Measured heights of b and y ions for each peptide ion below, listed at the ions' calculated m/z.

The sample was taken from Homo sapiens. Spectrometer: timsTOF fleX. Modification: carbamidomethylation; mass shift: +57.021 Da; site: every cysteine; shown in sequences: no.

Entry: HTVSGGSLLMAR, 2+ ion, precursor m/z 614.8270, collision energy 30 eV
747.42	45	y7+
804.44	65	y8+
852.46	57	b9+
891.47	100	y9+
990.54	48	y10+
1091.59	74	y11+

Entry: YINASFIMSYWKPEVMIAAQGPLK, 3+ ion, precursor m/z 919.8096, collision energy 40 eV
277.15	24	b2+
391.20	43	b3+
414.27	21	y4+
462.23	25	b4+
514.30	27	y10++
549.27	46	b5+
613.37	11	y6+
627.35	28	y12++
684.40	10	y7+
691.40	43	y13++
696.34	53	b6+
784.44	39	y14++
797.49	19	y8+
809.42	32	b7+
865.97	32	y15++
909.48	31	y16++
915.45	38	b15++
928.53	53	y9+
940.46	39	b8+
975.00	27	y17++
1027.49	19	b9+
1027.60	28	y10+
1031.55	33	y18++
1037.51	37	b17++
1105.08	24	y19++
1148.60	31	y20++
1156.64	4	y11+
1184.12	38	y21++
1190.56	9	b10+
1241.14	100	y22++
1253.69	39	y12+
1376.63	28	b11+
1381.79	18	y13+

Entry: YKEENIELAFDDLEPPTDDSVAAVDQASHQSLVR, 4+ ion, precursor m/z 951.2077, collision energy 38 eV
453.71	45	b7++
620.33	72	y11++
664.29	34	b5+
676.82	73	b11++
734.34	41	b12++
777.38	46	b6+
790.88	6	b13++
826.45	30	y7+
841.93	44	y16++
855.40	75	b14++
906.42	53	b7+
952.45	9	b16++
998.49	44	y19++
1019.50	28	b8+
1047.02	59	y20++
1090.54	7	b9+
1111.54	47	y21++
1225.59	41	y23++
1283.11	100	y24++
1356.64	31	y25++

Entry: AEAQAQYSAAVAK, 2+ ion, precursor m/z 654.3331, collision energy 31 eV
201.09	13	b2+
218.15	11	y2+
272.12	32	b3+
317.22	24	y3+
388.26	8	y4+
400.18	11	b4+
459.29	15	y5+
471.22	39	b5+
546.32	44	y6+
599.28	16	b6+
709.39	89	y7+
762.34	6	b7+
837.45	51	y8+
849.37	9	b8+
908.48	100	y9+
920.41	7	b9+
991.45	15	b10+
1036.54	23	y10+
1090.52	4	b11+
1107.58	29	y11+
1161.55	6	b12+
1236.62	3	y12+

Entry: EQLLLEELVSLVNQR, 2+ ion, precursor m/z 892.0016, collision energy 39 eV
417.22	100	y3+
597.36	47	b5+
629.37	71	y5+
716.40	59	y6+
726.40	45	b6+
815.47	79	y7+
855.45	26	b7+
928.56	89	y8+
968.53	72	b8+
1057.60	98	y9+
1067.60	72	b9+
1186.64	90	y10+
1299.73	31	y11+

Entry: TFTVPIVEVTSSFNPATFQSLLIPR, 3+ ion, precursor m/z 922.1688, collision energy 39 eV
249.12	42	b2+
272.17	40	y2+
350.17	17	b3+
385.26	75	y3+
413.76	53	y7++
449.24	78	b4+
498.34	36	y4+
546.29	54	b5+
573.34	38	y10++
611.42	73	y5+
621.86	100	y11++
659.38	49	b6+
678.89	63	y12++
698.46	34	y6+
752.42	73	y13++
758.44	39	b7+
826.51	30	y7+
887.49	14	b8+
889.98	51	y16++
939.51	20	y17++
973.58	27	y8+
986.56	20	b9+
1004.03	61	y18++
1053.57	38	y19++
1074.63	40	y9+
1087.60	32	b10+
1145.67	33	y10+
1158.63	40	y21++
1208.17	37	y22++
1242.72	36	y11+
1258.69	29	y23++
1356.76	17	y12+
1522.78	36	b14+

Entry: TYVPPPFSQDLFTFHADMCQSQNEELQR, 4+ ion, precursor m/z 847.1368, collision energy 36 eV
265.12	45	b2+
303.18	69	y2+
364.19	73	b3+
394.70	48	y6++
416.26	52	y3+
458.73	32	y7++
461.24	65	b4+
502.24	32	y8++
545.30	100	y4+
558.29	29	b5+
566.27	44	y9++
655.34	20	b6+
674.35	65	y5+
711.81	40	y11++
788.39	66	y6+
802.41	34	b7+
889.43	14	b15++
916.45	38	y7+
946.90	33	y15++
997.43	31	y16++
1003.48	28	y8+
1047.99	40	b18++
1070.96	43	y17++
1128.00	62	b19++
1131.54	29	y9+
1132.53	33	b10+
1185.02	12	y19++
1192.03	39	b20++
1249.05	26	y20++
1292.56	47	y21++
1422.61	9	y11+
1463.15	38	y24++
1485.64	31	b25++

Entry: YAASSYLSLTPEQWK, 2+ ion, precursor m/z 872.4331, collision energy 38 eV
235.11	12	b2+
306.14	12	b3+
333.19	12	y2+
393.18	13	b4+
461.25	5	y3+
480.21	11	b5+
590.29	7	y4+
643.27	29	b6+
687.35	100	y5+
756.36	45	b7+
788.39	91	y6+
843.39	16	b8+
901.48	35	y7+
956.47	23	b9+
988.51	60	y8+
1057.52	26	b10+
1101.59	30	y9+
1154.57	2	b11+
1264.66	12	y10+
1283.62	4	b12+
1351.69	12	y11+
1411.67	5	b13+
1438.72	8	y12+
1509.76	3	y13+
1580.80	2	y14+
1597.75	2	b14+

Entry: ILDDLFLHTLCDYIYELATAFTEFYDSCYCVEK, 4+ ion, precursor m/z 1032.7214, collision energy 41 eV
276.16	66	y2+
473.19	65	y7++
535.25	44	y4+
612.24	82	y9++
685.77	88	y10++
698.32	20	y5+
717.38	47	b6+
728.86	67	b12++
800.82	84	y12++
810.39	100	b13++
830.47	49	b7+
858.35	56	y6+
866.93	61	b14++
874.35	43	y13++
945.38	53	y7+
967.52	49	b8+
1012.99	47	b16++
1060.41	28	y8+
1068.57	20	b9+
1116.98	86	y18++
1155.57	40	b19++
1191.09	62	b20++
1198.51	93	y19++
1223.47	41	y9+
1255.05	79	y20++
1315.15	47	b22++
1370.54	55	y10+
1379.67	40	b23++
1456.71	37	b12+
1499.58	9	y11+
1600.63	36	y12+
1619.78	21	b13+

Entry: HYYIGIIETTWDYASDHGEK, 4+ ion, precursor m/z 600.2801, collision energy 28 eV
301.13	72	b2+
464.19	50	b3+
470.24	15	y4+
577.28	7	b4+
585.26	30	y5+
604.25	56	y10++
634.30	85	b5+
654.78	41	y11++
672.29	58	y6+
689.35	24	b11++
705.30	82	y12++
743.33	41	y7+
747.38	81	b6+
769.82	74	y13++
826.37	62	y14++
860.47	28	b7+
906.40	39	y8+
907.43	72	b15++
989.51	100	b8+
1021.42	47	y9+
1207.50	29	y10+

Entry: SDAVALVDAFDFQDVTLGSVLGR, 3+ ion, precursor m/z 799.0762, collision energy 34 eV
345.22	32	y3+
373.17	29	b4+
401.74	48	y8++
444.21	58	b5+
444.29	38	y4+
531.32	24	y5+
557.29	40	b6+
572.82	25	y11++
588.35	66	y6+
656.36	51	b7+
701.43	43	y7+
771.39	5	b8+
777.40	34	y14++
802.48	100	y8+
812.92	41	y15++
842.43	22	b9+
870.43	79	y16++
901.55	26	y9+
919.97	29	y17++
976.51	39	y18++
1012.03	51	y19++
1016.57	21	y10+
1061.56	44	y20++
1104.52	32	b11+
1144.63	32	y11+
1154.59	30	y22++
1251.59	25	b12+